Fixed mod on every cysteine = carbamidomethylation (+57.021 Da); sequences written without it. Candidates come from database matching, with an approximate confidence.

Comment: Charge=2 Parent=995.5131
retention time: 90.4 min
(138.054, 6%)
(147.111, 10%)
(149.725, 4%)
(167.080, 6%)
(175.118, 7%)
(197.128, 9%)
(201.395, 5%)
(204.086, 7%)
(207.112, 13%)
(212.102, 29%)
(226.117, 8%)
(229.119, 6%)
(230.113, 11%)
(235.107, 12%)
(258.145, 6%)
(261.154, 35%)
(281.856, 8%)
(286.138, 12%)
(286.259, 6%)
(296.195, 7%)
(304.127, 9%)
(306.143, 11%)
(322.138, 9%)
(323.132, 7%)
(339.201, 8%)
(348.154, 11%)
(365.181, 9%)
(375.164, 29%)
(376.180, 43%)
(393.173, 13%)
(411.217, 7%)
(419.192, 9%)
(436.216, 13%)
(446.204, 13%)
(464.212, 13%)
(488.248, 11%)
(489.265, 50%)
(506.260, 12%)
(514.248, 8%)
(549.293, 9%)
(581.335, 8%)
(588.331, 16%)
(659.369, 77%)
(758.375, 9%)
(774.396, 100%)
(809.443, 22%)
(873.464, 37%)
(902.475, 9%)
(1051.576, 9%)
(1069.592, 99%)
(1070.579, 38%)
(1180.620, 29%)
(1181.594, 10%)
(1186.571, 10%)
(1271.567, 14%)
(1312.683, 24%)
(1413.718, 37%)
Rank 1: ASAYALTDQPVVN(deam)AVIDNK [99%]
Molecular formula: C87H140N22O31 | Calculated monoisotopic mass: 1989.0055 Da | Share of listed intensity explained: 76% | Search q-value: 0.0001 | Taxon: Mytilus edulis
Identified fragments: 147.111: y1 +K, 261.154: y2 +N, 376.180: y3 +D, 489.265: y4 +I, 588.331: y5 +V, 659.369: y6 +A, 774.396: y7 +N(deam), 873.464: y8 +V, 1069.592: y10 +PV, 1312.683: y12 +DQ, 1413.718: y13 +T, 230.113: b3 +ASA, 393.173: b4 +Y, 464.212: b5 +A, 1051.576: y10-H2O, 1180.620: y11-NH3, 212.102: b3-H2O, 375.164: b4-H2O, 446.204: b5-H2O, 365.181: a4, 436.216: a5, 197.128: PV internal, 207.112: AY-CO internal, 226.117: QP internal, 229.119: ID internal, 235.107: AY internal, 286.138: VN(deam)A internal, 296.195: PVV internal, 304.127: SAY-H2O internal, 306.143: AYA internal, 322.138: SAY internal

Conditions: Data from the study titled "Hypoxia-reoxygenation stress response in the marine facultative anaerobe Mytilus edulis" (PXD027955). The sample comes from Mytilus edulis. The sample: material: digestive gland mitochondria; extract: phosphoprotein enrichment; treatment: normoxic control. Proteolytic enzyme: trypsin. Instrument = Q Exactive.